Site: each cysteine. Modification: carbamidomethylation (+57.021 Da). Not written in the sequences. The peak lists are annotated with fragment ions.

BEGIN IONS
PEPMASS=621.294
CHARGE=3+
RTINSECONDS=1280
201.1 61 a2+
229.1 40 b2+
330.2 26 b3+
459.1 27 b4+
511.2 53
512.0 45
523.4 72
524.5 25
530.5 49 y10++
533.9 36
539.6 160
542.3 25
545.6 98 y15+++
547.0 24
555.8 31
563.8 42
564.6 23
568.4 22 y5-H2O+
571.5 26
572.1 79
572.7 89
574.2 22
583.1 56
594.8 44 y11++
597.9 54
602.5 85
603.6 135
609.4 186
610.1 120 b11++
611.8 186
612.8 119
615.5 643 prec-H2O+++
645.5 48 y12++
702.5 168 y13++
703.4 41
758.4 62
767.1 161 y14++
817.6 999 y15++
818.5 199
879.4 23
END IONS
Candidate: DLTENTESEEAGKPVDK
Estimated probability: 0.90
Mods: none | Molecular formula: C76H124N20O34 | Matched intensity: 57% | Bonds covered: 7 of 16 | Protein: Dipeptidase (B2M23_18215, A0AAC9W4N5) | Position in protein: 94-110 | Measured neutral mass: 1860.860 Da | Order not shown by the fragments: D1-L2, S8-A11, G12-K17

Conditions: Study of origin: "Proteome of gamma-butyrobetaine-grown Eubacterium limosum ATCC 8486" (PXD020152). Sample: Eubacterium limosum. Sample details: strain: ATCC 8486; genome: CP019962.1; material: cells; treatment: gamma-butyrobetaine as growth substrate; dose: 50 mM; medium: defined anaerobic low salt medium. enzyme=trypsin. Measurements were performed with Orbitrap Fusion as the instrument. Fragment m/z values are accurate only to about 0.5.